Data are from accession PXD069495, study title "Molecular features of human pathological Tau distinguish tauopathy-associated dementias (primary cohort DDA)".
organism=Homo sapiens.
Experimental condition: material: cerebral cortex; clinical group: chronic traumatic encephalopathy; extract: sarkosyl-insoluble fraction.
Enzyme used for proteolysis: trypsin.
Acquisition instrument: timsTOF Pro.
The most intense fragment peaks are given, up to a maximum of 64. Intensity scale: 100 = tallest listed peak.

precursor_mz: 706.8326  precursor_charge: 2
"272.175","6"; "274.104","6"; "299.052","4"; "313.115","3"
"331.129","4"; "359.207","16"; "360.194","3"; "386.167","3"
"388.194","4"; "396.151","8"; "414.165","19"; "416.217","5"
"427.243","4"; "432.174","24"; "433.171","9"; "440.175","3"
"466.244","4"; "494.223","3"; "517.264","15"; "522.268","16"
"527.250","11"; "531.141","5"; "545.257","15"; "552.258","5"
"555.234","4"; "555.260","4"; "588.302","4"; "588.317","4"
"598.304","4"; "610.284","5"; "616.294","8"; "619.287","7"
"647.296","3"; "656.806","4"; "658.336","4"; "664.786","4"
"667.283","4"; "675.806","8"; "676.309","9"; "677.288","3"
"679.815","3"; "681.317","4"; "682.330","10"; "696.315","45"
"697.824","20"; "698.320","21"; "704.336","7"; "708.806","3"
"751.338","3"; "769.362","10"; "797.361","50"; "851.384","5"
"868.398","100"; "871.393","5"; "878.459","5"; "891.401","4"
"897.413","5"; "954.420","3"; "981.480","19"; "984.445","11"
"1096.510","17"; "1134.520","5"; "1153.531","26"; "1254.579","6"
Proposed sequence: TGTGDIATC(pam)YSPR
Certainty: 99%
Runners-up: none
Chemical formula: C58H93N17O22S
Precursor error: +7.4 ppm
Explained intensity: 68%
Cleavages seen: 10 of 12
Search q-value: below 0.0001
Source protein: Rho guanine nucleotide exchange factor 12 (ARHGEF12, Q9NZN5)
Organism: Homo sapiens
Precursor neutral mass: 1411.651 Da
Order not shown by the fragments: T1-G2, P12-R13
Marked peaks: 272.175 [y2] | 274.104 [int(TGD)] | 359.207 [y3] | 414.165 [b5-H2O] | 432.174 [b5] | 517.264 [a6] | 522.268 [y4] | 527.250 [b6-H2O] | 545.257 [b6] | 588.302 [a7] | 616.294 [b7] | 647.296 [y12-H2O^2] | 696.315 [y5] | 697.824 [prec-H2O^2] | 698.320 [prec-NH3^2] | 797.361 [y6] | 868.398 [y7] | 981.480 [y8] | 1096.510 [y9] | 1153.531 [y10] | 1254.579 [y11]